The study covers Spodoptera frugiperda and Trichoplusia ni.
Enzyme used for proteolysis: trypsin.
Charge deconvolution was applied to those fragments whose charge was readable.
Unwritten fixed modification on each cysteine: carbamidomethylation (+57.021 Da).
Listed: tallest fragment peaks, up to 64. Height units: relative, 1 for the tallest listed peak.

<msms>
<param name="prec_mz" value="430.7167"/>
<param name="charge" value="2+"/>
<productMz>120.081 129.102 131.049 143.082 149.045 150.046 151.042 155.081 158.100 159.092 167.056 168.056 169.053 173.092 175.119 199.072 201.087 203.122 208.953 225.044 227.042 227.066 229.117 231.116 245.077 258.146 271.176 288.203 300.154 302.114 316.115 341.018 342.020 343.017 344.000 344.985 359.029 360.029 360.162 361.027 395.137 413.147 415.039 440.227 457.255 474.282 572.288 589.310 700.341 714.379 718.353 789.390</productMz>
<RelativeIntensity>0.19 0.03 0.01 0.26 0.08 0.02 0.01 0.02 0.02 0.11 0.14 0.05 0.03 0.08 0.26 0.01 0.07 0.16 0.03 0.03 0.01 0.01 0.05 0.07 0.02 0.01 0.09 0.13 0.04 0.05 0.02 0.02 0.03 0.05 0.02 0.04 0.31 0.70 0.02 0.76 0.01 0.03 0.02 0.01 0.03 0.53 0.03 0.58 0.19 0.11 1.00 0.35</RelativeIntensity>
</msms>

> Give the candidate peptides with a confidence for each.
AAEDWIR (99%)

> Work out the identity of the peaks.
143.082 b(2)+ | 159.092 Imm-W | 173.092 internal AE-CO | 175.119 y(1)+ | 201.087 internal AE | 227.066 internal ED-H2O | 245.077 internal ED | 271.176 y(2)-NH3+ | 288.203 y(2)+ | 302.114 internal DW | 316.115 internal AED | 457.255 y(3)-NH3+ | 474.282 y(3)+ | 572.288 y(4)-NH3+ | 589.310 y(4)+ | 700.341 y(5)-H2O+ | 718.353 y(5)+ | 789.390 y(6)+

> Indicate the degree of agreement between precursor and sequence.
Computed m/z 430.7167, giving 0.0 ppm error.

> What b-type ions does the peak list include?
b2.